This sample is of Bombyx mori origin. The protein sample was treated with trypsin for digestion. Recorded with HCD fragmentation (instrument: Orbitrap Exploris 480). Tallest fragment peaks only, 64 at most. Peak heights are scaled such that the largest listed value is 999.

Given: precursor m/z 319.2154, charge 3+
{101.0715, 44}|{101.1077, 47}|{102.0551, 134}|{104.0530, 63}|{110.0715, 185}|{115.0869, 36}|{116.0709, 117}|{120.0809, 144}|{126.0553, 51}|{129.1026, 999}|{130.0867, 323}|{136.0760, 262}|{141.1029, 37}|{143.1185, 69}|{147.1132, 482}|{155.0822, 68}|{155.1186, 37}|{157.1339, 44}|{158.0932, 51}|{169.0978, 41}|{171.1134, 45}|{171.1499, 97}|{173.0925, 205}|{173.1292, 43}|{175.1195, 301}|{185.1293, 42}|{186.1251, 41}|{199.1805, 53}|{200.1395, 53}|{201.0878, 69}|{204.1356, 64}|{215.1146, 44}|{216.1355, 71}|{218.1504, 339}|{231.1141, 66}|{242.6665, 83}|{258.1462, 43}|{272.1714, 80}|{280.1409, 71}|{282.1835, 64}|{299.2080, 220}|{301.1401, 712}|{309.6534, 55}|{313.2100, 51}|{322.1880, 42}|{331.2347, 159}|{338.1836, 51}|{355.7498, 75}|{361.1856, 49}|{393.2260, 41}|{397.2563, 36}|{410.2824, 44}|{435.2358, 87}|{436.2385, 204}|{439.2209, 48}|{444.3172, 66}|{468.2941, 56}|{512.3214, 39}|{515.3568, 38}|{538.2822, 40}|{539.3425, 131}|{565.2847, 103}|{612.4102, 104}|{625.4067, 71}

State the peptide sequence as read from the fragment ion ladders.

Neutral mass 954.624 Da (precursor m/z 319.2154, 3+).

y ladder as read from the C-terminus, with water plus a proton (19.018) as the base:
y1 147.1132: +128.0954 = K
y2 218.1504: +71.0372 = A
y3 331.2347: +113.0843 = L/I
y4 444.3172: +113.0825 = L/I
y5 515.3568: +71.0396 = A
y6 612.4102: +97.0534 = P
Intact peptide (MH+) less the final y ion: 343.22 = a gap, not read here

In the b series, reading runs from the N-terminus and begins at a proton (1.007):
b2 216.1355: +215.1282 = a gap that fits K + S (order open)
b 512.3214: +296.1859 = a gap, not read here
b 625.4067: +113.0853 = L/I
Last b ion to whole peptide (MH+, less water): 312.21 = tentatively R + R

Across the two ladders, b 216.1355 to the complement of y 612.4102: 128.09 = K

Sequence with mass gaps: <gap 215.1282>KPALLAK. L is written for L/I.

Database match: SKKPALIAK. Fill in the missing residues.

SK weighs 215.127, for the gap of 215.1282.
The peptide's calculated mass is 954.623 Da.

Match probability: 0.99
Annotated peaks:
ion	m/z
y1	147.1132
y2	218.1504
y3	331.2347
y4	444.3172
y5	515.3568
y6	612.4102
b2	216.1355
b5	512.3214
b6	625.4067
b6^2	313.2100
y1-H2O	129.1026
y1-NH3	130.0867
y2-H2O	200.1395
internal-PAL	282.1835
immonium K	101.1077